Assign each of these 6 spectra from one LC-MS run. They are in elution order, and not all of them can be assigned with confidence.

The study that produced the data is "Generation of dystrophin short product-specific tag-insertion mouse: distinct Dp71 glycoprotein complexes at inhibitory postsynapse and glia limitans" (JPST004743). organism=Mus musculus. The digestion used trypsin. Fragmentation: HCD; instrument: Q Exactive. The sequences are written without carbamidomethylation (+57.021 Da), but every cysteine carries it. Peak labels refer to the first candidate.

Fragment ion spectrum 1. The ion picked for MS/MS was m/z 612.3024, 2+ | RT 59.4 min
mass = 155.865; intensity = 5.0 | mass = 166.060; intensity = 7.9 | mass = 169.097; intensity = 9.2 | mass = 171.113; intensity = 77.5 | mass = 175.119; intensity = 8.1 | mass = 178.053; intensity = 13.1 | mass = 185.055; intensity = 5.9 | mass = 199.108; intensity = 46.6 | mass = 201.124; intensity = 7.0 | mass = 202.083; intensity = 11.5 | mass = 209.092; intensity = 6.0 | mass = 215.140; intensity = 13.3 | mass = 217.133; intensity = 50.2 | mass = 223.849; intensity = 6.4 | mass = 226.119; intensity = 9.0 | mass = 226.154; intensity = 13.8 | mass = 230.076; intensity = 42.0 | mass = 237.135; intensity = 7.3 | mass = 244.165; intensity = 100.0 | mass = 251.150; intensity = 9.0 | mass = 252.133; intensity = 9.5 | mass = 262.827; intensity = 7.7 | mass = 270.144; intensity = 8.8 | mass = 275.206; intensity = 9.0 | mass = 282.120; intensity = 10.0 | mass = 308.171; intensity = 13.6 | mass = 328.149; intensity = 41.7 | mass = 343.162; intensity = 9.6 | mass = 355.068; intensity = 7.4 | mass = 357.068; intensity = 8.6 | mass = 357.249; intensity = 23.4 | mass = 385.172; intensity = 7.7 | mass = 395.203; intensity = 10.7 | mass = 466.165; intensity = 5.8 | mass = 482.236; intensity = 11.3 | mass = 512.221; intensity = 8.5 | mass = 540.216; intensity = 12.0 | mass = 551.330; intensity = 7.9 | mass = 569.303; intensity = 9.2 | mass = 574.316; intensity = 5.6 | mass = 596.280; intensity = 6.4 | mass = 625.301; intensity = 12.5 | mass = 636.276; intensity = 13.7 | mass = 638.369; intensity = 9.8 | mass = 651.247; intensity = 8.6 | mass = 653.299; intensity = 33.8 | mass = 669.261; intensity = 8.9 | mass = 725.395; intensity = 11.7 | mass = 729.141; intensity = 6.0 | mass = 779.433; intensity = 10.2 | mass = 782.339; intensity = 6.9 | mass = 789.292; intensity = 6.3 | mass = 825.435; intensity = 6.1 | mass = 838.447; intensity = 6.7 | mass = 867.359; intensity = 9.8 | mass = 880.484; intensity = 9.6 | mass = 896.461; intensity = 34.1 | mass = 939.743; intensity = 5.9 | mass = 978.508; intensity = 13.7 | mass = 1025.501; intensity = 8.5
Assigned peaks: 244.165 (y2 +PK), 357.249 (y3 +L), 551.330 (y5 +GH), 725.395 (y7 +SS), 896.461 (y9 +GN), 1025.501 (y10 +E), 199.108 (b2 +[Formyl]-GI), 328.149 (b3 +E), 385.172 (b4 +G), 867.359 (b9), 226.154 (y2-H2O), 171.113 (a2), 202.083 (int(NS)), 251.150 (int(HL)), 282.120 (int(SGH)), 308.171 (int(GHL)), 395.203 (int(SGHL))
Peptide call: [Formyl]-GIEGNSSGHLPK
Match probability: 85%

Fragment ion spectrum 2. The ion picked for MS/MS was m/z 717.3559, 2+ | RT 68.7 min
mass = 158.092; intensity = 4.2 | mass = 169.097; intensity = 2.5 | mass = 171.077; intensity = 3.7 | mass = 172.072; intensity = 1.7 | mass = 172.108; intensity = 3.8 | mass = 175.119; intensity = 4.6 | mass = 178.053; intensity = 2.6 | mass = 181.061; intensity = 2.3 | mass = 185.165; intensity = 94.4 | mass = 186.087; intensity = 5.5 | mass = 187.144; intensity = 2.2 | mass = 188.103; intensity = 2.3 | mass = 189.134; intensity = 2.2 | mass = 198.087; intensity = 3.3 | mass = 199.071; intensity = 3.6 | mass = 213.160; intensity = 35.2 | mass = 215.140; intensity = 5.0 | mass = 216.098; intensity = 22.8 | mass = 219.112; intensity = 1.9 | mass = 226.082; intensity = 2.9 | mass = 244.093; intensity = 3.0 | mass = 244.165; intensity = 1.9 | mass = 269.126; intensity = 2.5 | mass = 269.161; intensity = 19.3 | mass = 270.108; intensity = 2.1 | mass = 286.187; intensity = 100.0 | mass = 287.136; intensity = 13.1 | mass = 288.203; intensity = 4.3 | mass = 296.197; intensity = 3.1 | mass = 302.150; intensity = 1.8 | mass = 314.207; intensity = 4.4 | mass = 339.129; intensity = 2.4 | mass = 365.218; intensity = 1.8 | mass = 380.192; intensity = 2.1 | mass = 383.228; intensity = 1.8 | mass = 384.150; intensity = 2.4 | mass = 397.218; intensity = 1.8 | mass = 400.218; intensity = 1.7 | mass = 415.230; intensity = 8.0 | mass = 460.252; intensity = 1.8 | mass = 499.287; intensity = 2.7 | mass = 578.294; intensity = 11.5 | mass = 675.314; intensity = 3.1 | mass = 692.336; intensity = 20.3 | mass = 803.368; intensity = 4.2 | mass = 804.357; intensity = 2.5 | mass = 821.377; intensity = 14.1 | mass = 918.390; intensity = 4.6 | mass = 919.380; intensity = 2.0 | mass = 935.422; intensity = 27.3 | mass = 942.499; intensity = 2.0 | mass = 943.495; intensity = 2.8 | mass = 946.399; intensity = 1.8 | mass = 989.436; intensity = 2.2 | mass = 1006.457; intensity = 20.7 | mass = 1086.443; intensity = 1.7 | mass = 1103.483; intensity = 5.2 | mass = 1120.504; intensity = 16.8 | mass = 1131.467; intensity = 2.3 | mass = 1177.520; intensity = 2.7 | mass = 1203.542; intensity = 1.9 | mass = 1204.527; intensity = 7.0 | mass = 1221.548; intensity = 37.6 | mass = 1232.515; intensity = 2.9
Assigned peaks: 189.134 (y1 +R[Methyl]), 286.187 (y2 +P), 415.230 (y3 +E), 578.294 (y4 +Y), 692.336 (y5 +N), 821.377 (y6 +E), 935.422 (y7 +N), 1006.457 (y8 +A), 1120.504 (y9 +N), 1221.548 (y10 +T), 213.160 (b2 +VI), 314.207 (b3 +T), 499.287 (b5 +NA), 172.108 (y1-NH3), 269.161 (y2-NH3), 397.218 (y3-H2O), 675.314 (y5-NH3), 803.368 (y6-H2O), 804.357 (y6-NH3), 918.390 (y7-NH3), 989.436 (y8-NH3), 1103.483 (y9-NH3), 1203.542 (y10-H2O), 1204.527 (y10-NH3), 296.197 (b3-H2O), 185.165 (a2), 158.092 (int(NA-CO)), 186.087 (int(NA)), 187.144 (int(IT-CO)), 188.103 (int(TN-CO)), 198.087 (int(TN-H2O)), 215.140 (int(IT)), 216.098 (int(TN)), 226.082 (int(NE-H2O)), 244.093 (int(NE)), 269.126 (int(TNA-H2O)), 287.136 (int(TNA)), 400.218 (int(ITNA))
Peptide call: VITNANENYEPR[Methyl]
Match probability: 85%

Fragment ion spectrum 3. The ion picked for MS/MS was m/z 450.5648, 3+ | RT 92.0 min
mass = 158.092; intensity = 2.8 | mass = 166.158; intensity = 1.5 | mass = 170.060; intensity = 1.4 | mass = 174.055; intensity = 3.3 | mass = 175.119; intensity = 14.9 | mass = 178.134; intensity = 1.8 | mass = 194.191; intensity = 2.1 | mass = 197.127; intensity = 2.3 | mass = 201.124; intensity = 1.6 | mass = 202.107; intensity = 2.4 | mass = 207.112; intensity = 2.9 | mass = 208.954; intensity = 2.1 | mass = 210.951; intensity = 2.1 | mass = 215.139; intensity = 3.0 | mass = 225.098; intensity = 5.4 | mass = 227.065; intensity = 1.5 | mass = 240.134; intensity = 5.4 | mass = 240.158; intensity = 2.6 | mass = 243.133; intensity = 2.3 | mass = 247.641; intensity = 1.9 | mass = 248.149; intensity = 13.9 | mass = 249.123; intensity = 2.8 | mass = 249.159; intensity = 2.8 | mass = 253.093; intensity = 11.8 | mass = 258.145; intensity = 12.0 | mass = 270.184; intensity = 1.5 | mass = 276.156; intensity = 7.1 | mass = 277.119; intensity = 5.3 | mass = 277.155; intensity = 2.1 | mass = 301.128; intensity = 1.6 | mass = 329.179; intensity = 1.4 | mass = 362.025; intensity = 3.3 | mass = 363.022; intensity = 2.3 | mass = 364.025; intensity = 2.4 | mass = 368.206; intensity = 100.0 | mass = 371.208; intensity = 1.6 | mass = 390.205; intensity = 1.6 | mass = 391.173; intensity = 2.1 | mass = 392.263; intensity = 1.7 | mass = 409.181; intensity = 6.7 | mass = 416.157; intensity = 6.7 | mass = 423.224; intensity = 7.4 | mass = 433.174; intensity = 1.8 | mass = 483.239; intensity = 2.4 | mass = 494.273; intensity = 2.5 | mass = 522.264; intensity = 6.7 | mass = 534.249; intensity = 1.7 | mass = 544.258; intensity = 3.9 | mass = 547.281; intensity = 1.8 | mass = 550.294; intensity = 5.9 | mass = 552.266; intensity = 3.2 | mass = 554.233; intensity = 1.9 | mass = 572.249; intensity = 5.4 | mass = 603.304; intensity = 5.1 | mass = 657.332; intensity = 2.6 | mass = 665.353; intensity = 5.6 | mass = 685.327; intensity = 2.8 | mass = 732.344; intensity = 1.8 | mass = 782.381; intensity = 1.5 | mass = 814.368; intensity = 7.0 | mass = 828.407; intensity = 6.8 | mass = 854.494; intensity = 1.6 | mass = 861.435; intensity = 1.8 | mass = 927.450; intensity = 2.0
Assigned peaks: 276.156 (y2 +EK), 423.224 (y3 +F), 552.266 (y4 +E), 665.353 (y5 +L), 828.407 (y6 +Y), 483.239 (y7^2 +H), 270.184 (b2 +[Formyl]-LK), 522.264 (b4 +DH), 685.327 (b5 +Y), 927.450 (b7 +LE), 258.145 (y2-H2O), 534.249 (y4-H2O), 494.273 (a4), 657.332 (a5)
Peptide call: [Formyl]-LKDHYLEFEK
Match probability: 85%

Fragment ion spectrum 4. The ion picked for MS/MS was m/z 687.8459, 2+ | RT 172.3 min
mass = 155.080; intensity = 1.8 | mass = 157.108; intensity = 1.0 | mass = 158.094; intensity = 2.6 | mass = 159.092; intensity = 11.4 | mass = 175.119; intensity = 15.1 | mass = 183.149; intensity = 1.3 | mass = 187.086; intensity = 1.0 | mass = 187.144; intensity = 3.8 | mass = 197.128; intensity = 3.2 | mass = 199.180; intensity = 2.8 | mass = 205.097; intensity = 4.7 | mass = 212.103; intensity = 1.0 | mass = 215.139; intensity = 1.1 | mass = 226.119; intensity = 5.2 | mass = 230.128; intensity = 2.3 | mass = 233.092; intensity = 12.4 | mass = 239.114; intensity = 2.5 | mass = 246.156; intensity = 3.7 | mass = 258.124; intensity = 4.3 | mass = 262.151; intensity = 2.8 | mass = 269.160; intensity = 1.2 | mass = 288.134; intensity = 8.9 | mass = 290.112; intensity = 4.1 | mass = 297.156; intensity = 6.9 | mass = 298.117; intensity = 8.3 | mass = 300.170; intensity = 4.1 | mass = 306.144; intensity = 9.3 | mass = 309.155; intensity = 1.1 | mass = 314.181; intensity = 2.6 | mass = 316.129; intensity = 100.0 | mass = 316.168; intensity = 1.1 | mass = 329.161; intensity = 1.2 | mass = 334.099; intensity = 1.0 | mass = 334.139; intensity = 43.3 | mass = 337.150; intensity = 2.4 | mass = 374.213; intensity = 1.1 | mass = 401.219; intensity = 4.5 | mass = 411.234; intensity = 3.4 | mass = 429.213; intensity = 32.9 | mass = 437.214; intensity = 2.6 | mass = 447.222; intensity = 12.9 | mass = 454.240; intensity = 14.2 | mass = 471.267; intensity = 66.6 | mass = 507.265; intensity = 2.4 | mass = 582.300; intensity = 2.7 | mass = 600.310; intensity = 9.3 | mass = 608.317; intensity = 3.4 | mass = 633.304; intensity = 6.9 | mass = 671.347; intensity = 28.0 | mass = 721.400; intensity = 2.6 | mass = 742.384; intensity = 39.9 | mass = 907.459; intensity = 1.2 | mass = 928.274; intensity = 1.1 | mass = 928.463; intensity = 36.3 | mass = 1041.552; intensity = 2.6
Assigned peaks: 175.119 (y1 +R), 246.156 (y2 +A), 374.213 (y4 +GA), 471.267 (y5 +P), 600.310 (y6 +E), 671.347 (y7 +A), 742.384 (y8 +A), 928.463 (y9 +W), 1041.552 (y10 +L), 233.092 (b2 +[Formyl]-GF), 334.139 (b3 +T), 447.222 (b4 +L), 633.304 (b5 +W), 157.108 (y1-H2O), 158.094 (y1-NH3), 300.170 (y3-NH3), 454.240 (y5-NH3), 582.300 (y6-H2O), 316.129 (b3-H2O), 429.213 (b4-H2O), 205.097 (a2), 306.144 (a3), 155.080 (int(PG)), 187.144 (int(TL-CO)), 197.128 (int(TL-H2O)), 215.139 (int(TL)), 226.119 (int(PGA)), 230.128 (int(WA-CO)), 258.124 (int(WA)), 297.156 (int(PGAA)), 329.161 (int(WAA)), 401.219 (int(TLW)), 159.092 (immonium W)
Peptide call: [Formyl]-GFTLWAAEPGAAR
Match probability: 85%

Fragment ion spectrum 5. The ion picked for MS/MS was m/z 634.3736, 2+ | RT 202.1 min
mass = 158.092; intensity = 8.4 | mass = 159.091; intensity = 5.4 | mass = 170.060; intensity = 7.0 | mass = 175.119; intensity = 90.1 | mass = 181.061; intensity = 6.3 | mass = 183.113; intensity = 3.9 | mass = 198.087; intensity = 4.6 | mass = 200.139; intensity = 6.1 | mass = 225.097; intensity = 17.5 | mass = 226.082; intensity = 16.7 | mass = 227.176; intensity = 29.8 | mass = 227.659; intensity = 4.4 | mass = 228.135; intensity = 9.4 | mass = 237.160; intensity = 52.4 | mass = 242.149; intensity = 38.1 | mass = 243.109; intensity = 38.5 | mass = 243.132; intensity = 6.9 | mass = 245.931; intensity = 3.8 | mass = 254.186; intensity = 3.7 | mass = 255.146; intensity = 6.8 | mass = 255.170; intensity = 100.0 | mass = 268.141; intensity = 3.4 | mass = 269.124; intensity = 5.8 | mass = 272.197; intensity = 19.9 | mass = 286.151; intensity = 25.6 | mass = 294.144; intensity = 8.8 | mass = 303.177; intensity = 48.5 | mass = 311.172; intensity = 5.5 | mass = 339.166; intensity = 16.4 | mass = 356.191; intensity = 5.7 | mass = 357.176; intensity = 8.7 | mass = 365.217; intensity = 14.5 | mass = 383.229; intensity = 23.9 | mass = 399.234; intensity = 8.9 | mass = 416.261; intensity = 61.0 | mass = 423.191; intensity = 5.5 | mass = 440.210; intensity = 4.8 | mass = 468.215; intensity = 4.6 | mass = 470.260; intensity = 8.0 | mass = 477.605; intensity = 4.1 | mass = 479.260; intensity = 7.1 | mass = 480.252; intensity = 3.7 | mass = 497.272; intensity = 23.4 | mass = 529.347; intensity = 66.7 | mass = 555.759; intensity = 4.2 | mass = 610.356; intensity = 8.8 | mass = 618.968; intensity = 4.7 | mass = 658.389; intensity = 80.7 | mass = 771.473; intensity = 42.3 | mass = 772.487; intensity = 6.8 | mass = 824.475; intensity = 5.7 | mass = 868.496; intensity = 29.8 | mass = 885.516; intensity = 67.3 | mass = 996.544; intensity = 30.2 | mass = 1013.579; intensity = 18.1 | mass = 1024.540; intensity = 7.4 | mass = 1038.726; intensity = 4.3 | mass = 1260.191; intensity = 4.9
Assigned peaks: 175.119 (y1 +R), 303.177 (y2 +Q), 416.261 (y3 +L), 529.347 (y4 +I), 658.389 (y5 +E), 771.473 (y6 +L), 885.516 (y7 +N), 1013.579 (y8 +Q), 255.170 (b2 +[Formyl]-LL), 383.229 (b3 +Q), 497.272 (b4 +N), 610.356 (b5 +L), 158.092 (y1-NH3), 286.151 (y2-NH3), 399.234 (y3-NH3), 868.496 (y7-NH3), 996.544 (y8-NH3), 237.160 (b2-H2O), 365.217 (b3-H2O), 479.260 (b4-H2O), 227.176 (a2), 200.139 (int(NL-CO)), 228.135 (int(NL)), 242.149 (int(LQ)), 243.109 (int(QN)), 243.132 (int(LE)), 339.166 (int(NLE-H2O)), 356.191 (int(LQN)), 357.176 (int(NLE)), 470.260 (int(NLEI))
Peptide call: [Formyl]-LLQNLEILQR
Match probability: 85%

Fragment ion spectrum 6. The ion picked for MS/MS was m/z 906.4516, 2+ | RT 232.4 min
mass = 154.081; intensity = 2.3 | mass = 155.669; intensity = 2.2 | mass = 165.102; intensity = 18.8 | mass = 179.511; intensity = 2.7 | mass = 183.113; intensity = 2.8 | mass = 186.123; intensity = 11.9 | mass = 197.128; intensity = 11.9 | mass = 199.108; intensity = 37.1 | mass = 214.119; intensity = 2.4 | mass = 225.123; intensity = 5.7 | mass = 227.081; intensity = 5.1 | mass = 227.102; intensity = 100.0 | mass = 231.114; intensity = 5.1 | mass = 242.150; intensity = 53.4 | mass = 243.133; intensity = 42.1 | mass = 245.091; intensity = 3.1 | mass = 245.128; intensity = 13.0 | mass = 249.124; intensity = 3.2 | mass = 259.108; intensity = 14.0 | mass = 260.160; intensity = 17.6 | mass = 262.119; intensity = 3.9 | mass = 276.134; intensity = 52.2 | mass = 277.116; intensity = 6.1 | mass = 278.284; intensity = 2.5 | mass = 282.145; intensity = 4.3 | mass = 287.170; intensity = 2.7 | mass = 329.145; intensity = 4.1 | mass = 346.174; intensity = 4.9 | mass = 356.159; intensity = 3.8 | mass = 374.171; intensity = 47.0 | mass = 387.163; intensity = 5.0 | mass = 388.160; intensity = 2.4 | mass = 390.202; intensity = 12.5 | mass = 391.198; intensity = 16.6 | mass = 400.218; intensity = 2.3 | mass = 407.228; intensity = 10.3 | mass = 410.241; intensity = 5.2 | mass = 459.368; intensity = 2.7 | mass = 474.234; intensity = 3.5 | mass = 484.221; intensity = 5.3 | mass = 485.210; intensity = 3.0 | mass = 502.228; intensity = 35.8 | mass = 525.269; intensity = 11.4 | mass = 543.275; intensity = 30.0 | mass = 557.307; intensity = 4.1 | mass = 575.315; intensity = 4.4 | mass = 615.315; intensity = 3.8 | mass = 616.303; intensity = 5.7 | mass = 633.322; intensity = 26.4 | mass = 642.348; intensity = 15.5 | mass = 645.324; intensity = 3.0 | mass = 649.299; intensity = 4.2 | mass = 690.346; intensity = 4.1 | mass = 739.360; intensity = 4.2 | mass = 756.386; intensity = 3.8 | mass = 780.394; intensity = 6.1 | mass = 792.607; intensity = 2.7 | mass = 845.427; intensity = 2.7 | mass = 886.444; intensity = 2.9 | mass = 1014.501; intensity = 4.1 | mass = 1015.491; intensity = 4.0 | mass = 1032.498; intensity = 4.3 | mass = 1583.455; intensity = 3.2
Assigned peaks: 260.160 (y2 +QL), 407.228 (y3 +F), 633.322 (y5 +PE), 780.394 (y6 +F), 243.133 (b2 +[Formyl]-LT), 543.275 (b5 +GKD), 642.348 (b6 +V), 756.386 (b7 +N), 1032.498 (b9 +FE), 242.150 (y2-H2O), 390.202 (y3-NH3), 615.315 (y5-H2O), 225.123 (b2-H2O), 282.145 (b3-H2O), 410.241 (b4-H2O), 525.269 (b5-H2O), 739.360 (b7-NH3), 287.170 (int(TGK)), 329.145 (int(DVN)), 356.159 (int(EFP-H2O)), 374.171 (int(EFP)), 400.218 (int(GKDV)), 502.228 (int(PEFQ))
Peptide call: [Formyl]-LTGKDVNFEFPEFQL
Match probability: 75%
Close rivals: LTGK[Formyl]DVNFEFPEFQL (confidence 10%)